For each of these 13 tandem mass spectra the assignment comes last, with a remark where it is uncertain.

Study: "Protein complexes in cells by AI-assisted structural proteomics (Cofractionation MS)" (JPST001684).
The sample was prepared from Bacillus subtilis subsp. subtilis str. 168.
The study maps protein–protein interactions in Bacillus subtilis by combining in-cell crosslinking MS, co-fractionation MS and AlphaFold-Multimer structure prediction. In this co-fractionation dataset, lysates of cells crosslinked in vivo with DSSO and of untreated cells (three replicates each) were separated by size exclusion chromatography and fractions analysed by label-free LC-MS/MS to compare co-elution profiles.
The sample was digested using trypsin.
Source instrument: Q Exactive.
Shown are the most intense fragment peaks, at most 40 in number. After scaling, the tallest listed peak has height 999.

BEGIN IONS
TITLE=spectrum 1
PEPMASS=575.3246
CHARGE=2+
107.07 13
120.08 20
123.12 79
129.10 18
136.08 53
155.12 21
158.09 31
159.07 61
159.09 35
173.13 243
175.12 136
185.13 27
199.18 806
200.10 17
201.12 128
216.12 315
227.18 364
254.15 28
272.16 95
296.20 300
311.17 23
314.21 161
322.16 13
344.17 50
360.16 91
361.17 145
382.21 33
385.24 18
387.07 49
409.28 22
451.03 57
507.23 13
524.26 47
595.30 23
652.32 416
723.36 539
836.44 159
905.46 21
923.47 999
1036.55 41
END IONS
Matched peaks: y1 = 175.12, y3 = 524.26, y4 = 595.30, y5 = 652.32, y6 = 723.36, y7 = 836.44, y8 = 923.47, y9 = 1036.55, b2 = 227.18, b3 = 314.21, y1-NH3 = 158.09, y2-NH3 = 344.17, y3-NH3 = 507.23, y8-H2O = 905.46, b3-H2O = 296.20, b4-H2O = 409.28, a2 = 199.18, internal LS-CO = 173.13, internal LA = 185.13, internal AGA = 200.10, internal LS = 201.12, internal SLA-H2O = 254.15, internal SLA = 272.16, internal LSLA = 385.24, immonium Y = 136.08, immonium W = 159.09
Suggested sequence: LLSLAGAYWR
Est. probability: 99%
Close rivals: none in contention
Backbone bonds with an ion: 8 of 9
Source protein: Threonine--tRNA ligase 1 (thrS, P18255)
Residues the ladder does not order: Y8-W9

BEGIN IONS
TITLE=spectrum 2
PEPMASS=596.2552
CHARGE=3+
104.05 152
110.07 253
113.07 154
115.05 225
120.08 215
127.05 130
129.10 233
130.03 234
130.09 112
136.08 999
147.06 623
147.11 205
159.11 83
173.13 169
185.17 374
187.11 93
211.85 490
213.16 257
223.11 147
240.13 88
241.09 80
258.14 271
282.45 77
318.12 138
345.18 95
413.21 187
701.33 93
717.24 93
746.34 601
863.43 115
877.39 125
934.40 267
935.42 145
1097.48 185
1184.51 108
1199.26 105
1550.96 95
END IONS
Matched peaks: y1 = 147.11, y3 = 413.21, y6 = 746.34, y7 = 877.39, y8 = 934.40, y9 = 1097.48, y10 = 1184.51, b2 = 115.05, y1-H2O = 129.10, y1-NH3 = 130.09, y2-H2O = 258.14, immonium M = 104.05, immonium H = 110.07, immonium F = 120.08, immonium Y = 136.08
Suggested sequence: GGGC[+71.0371]SGLSYGMGFEHEK
Est. probability: 90%
Close rivals: none in contention
Source protein: Uncharacterized protein SufA (sufA, O32113)

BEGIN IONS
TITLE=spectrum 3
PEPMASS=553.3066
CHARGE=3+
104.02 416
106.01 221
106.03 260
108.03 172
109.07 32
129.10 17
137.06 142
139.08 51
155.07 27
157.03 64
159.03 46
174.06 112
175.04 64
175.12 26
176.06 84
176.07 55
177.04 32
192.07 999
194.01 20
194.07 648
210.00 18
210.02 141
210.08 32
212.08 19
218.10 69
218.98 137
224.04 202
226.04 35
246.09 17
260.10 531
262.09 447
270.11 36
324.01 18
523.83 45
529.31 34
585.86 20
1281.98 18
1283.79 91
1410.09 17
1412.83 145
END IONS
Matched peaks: y1 = 175.12, y9++ = 529.31, y10++ = 585.86, y11 = 1283.79, y12 = 1412.83, b2 = 246.09, a2 = 218.10
Suggested sequence: AC[+71.0371]ELLTSLNRPLTR
Est. probability: 90%
Close rivals: none in contention
Source protein: 3-dehydroquinate synthase (aroB, P31102)

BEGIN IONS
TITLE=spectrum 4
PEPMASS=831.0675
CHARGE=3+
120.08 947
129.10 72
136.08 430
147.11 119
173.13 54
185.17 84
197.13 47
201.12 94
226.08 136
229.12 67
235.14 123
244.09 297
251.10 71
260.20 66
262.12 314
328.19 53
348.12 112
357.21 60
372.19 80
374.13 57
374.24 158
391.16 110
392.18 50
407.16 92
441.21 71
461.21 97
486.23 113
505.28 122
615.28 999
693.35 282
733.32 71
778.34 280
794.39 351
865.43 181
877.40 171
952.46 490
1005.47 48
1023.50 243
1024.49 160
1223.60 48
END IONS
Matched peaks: y1 = 147.11, y2 = 260.20, y3 = 374.24, y4 = 505.28, y6 = 693.35, y7 = 794.39, y8 = 865.43, y9 = 952.46, y10 = 1023.50, y12 = 1223.60, b3 = 372.19, b4 = 486.23, b5 = 615.28, b6 = 778.34, b7 = 877.40, y1-H2O = 129.10, y3-NH3 = 357.21, y10-H2O = 1005.47, a2 = 197.13, internal SL-CO = 173.13, internal SL = 201.12, internal NE-H2O = 226.08, internal ID = 229.12, internal NE = 244.09, internal YS = 251.10, internal FN = 262.12, internal VID = 328.19, internal FNE = 391.16, internal EYV = 392.18, internal NEY = 407.16, immonium F = 120.08, immonium Y = 136.08
Suggested sequence: (-17.03)-QLFNEYVIDYSLASATGMMNLK
Est. probability: 99%
Close rivals: none in contention
Backbone bonds with an ion: 15 of 21
Source protein: Gluconokinase (gntK, P12011)
Residues the ladder does not order: Q1-F3, I8-Y10, S11-L12, G17-M18

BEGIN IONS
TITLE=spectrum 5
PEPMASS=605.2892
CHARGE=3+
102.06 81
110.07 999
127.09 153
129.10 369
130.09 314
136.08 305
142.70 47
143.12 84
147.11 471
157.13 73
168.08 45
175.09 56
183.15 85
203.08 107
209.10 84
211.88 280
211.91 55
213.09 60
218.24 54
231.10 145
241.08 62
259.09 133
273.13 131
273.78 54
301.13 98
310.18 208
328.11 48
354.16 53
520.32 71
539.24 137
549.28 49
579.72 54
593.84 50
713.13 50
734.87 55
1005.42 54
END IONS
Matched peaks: y1 = 147.11, y2 = 310.18, y4 = 520.32, y12++ = 734.87, b2 = 259.09, y1-H2O = 129.10, y1-NH3 = 130.09, b2-H2O = 241.08, b3-H2O = 328.11, a1 = 102.06, a2 = 231.10, immonium H = 110.07, immonium Y = 136.08
Suggested sequence: EESPHRTDAPC[+71.0371]PIYK
Est. probability: 90%
Close rivals: none in contention
Source protein: 23S rRNA (uracil-C(5))-methyltransferase RlmCD (rlmCD, O31503)

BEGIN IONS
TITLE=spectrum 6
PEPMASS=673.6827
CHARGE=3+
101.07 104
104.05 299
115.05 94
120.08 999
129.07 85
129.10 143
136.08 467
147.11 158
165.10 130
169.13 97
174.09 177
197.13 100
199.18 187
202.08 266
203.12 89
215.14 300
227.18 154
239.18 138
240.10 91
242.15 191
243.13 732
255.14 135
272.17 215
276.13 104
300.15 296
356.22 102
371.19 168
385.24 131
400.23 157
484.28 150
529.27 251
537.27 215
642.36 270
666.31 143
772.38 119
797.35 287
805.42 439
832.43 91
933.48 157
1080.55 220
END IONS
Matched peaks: y2 = 272.17, y3 = 400.23, y4 = 529.27, y5 = 642.36, y6 = 805.42, y7 = 933.48, y8 = 1080.55, b3 = 242.15, y2-NH3 = 255.14, internal GG = 115.05, internal LE-CO = 215.14, internal LE = 243.13, internal FQ = 276.13, internal LEQ = 371.19, immonium Q = 101.07, immonium F = 120.08, immonium Y = 136.08
Suggested sequence: GIAQQGGDVIFQYLEQPR
Est. probability: 90%
Close rivals: none in contention
Backbone bonds with an ion: 8 of 17
Source protein: Uncharacterized protein YkzS (ykzS, C0H405)
Residues the ladder does not order: G1-A3, Q4-I10, P17-R18

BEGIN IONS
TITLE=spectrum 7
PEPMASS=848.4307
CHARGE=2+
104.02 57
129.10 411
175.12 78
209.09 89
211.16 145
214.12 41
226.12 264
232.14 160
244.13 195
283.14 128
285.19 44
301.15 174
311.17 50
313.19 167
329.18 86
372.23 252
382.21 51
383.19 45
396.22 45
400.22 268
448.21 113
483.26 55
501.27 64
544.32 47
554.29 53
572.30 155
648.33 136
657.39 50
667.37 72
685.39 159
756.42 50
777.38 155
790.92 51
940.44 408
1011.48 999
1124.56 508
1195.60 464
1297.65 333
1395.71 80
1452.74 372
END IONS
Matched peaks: y1 = 175.12, y2 = 232.14, y4 = 448.21, y6 = 648.33, y8 = 940.44, y9 = 1011.48, y10 = 1124.56, y11 = 1195.60, y13 = 1395.71, y14 = 1452.74, y15++ = 790.92, b2 = 244.13, b3 = 301.15, b4 = 400.22, b5 = 501.27, b6 = 572.30, b7 = 685.39, b8 = 756.42, b2-H2O = 226.12, b3-H2O = 283.14, b4-H2O = 382.21, b4-NH3 = 383.19, b5-H2O = 483.26, b6-H2O = 554.29, b7-H2O = 667.37, a4 = 372.23, a7 = 657.39, internal KGV = 285.19, internal GVTA = 329.18
Suggested sequence: DKGVTAIAYETVSEGR
Est. probability: 99%
Close rivals: none in contention
Backbone bonds with an ion: 12 of 15
Source protein: Alanine dehydrogenase (ald, Q08352)
Residues the ladder does not order: Y9-E10, T11-V12, S13-E14

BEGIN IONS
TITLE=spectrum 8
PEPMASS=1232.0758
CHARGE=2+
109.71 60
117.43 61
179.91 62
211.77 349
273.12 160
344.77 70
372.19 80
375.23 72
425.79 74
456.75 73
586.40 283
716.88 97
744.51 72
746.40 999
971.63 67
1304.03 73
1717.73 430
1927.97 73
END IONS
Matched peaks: y6 = 746.40, b14 = 1717.73
Suggested sequence: GEHLKNNKQYTDDC[+71.0371]FIHSSR
Est. probability: 60%
Close rivals: none in contention

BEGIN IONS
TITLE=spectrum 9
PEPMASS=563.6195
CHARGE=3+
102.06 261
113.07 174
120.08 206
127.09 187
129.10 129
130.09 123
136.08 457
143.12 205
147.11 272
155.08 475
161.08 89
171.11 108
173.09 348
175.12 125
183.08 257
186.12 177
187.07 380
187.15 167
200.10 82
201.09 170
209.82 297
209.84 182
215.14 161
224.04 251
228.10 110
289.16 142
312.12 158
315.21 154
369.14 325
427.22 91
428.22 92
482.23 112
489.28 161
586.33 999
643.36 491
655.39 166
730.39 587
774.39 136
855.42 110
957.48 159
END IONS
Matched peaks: y1 = 175.12, y2 = 289.16, y4 = 489.28, y5 = 586.33, y6 = 643.36, y7 = 730.39, b2 = 201.09, y10-H2O = 957.48, b2-H2O = 183.08, b3-H2O = 312.12, b4-H2O = 369.14, b5-H2O = 482.23, a1 = 102.06, a2 = 173.09, internal GP-CO = 127.09, internal GL-CO = 143.12, internal GP = 155.08, internal GL = 171.11, internal EG = 187.07, internal LT-CO = 187.15, internal LT = 215.14
Suggested sequence: EAEGLLTSGTSGPSINR
Est. probability: 90%
Close rivals: none in contention
Backbone bonds with an ion: 7 of 16
Source protein: Probable 2-ketogluconate reductase (yvcT, O32264)
Residues the ladder does not order: E1-A2, E3-T10, S14-I15

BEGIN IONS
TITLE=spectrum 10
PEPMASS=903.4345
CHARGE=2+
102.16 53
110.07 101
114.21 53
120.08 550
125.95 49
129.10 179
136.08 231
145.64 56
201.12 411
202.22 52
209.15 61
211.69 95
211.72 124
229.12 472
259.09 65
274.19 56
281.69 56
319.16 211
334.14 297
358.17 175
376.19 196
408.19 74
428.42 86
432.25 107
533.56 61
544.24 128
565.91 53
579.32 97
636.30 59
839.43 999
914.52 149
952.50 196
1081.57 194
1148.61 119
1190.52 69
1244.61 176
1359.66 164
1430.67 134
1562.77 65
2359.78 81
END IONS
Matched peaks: y3 = 319.16, y4 = 432.25, y5 = 579.32, y7 = 839.43, y8 = 952.50, y9 = 1081.57, y10 = 1244.61, y11 = 1359.66, y12 = 1430.67, b2 = 229.12, b3 = 376.19, y1-H2O = 129.10, b3-H2O = 358.17, b5-H2O = 544.24, a2 = 201.12, internal FAD = 334.14, internal PYF = 408.19, internal PYFID = 636.30, immonium F = 120.08, immonium Y = 136.08
Suggested sequence: EVFADYEIPYFIDGK
Est. probability: 99%
Close rivals: none in contention
Backbone bonds with an ion: 10 of 14
Source protein: ATP-dependent helicase/deoxyribonuclease subunit B (addB, P23477)
Residues the ladder does not order: E1-V2, P9-Y10, D13-K15

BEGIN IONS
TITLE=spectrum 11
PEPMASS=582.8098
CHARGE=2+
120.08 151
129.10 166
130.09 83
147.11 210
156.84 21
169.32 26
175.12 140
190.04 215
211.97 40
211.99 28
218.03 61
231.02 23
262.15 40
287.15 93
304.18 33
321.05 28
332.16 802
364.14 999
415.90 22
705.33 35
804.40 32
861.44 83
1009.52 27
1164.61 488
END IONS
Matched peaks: y1 = 175.12, y2 = 262.15, y8 = 861.44, b2 = 304.18, b6 = 705.33, b7 = 804.40, b2-NH3 = 287.15, prec = 1164.61, immonium F = 120.08
Suggested sequence: FRGENTVVSR
Est. probability: 99%
Close rivals: none in contention
Backbone bonds with an ion: 5 of 9
Source protein: DNA-directed RNA polymerase subunit beta (rpoB, P37870)
Residues the ladder does not order: F1-R2, G3-T6

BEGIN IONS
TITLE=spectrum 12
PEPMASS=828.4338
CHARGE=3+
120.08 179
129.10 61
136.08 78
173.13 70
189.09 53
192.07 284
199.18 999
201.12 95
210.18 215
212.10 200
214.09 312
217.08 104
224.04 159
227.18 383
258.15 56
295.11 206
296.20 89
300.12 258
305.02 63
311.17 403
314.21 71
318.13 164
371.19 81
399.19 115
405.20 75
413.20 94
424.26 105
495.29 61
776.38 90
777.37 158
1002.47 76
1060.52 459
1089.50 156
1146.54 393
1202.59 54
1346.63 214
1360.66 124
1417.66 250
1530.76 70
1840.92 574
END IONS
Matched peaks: y3 = 405.20, y6 = 776.38, y8 = 1002.47, y9 = 1089.50, y10 = 1202.59, y12 = 1346.63, y13 = 1417.66, y14 = 1530.76, y17 = 1840.92, b2 = 227.18, b3 = 314.21, y1-H2O = 129.10, y2-H2O = 258.15, b3-H2O = 296.20, a2 = 199.18, internal LS-CO = 173.13, internal SE-CO = 189.09, internal LS = 201.12, internal PN = 212.10, internal SE = 217.08, internal SET-H2O = 300.12, internal VPN = 311.17, internal SET = 318.13, internal PNVI = 424.26, internal PNVIA = 495.29
Suggested sequence: LLSETVPNVIAGSISPEKQDEEK
Est. probability: 99%
Close rivals: none in contention
Backbone bonds with an ion: 11 of 22
Source protein: Methionyl-tRNA formyltransferase (fmt, P94463)
Residues the ladder does not order: E4-V6, P7-V9, G12-S13, P16-E17, K18-D20, E21-K23

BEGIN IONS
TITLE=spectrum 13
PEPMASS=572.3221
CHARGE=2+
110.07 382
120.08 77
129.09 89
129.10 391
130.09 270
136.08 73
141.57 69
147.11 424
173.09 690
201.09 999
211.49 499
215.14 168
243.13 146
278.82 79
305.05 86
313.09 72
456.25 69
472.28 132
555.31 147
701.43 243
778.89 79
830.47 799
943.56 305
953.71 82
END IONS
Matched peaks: y1 = 147.11, y6 = 701.43, y7 = 830.47, y8 = 943.56, y8++ = 472.28, b2 = 201.09, y1-H2O = 129.10, y1-NH3 = 130.09, a2 = 173.09, internal EI-CO = 215.14, internal EI = 243.13, internal EIRG = 456.25
Suggested sequence: AEIEEIRGVK
Est. probability: 90%
Close rivals: none in contention
Backbone bonds with an ion: 4 of 9
Source protein: Segregation and condensation protein B (scpB, P35155)
Residues the ladder does not order: A1-E2, E5-V9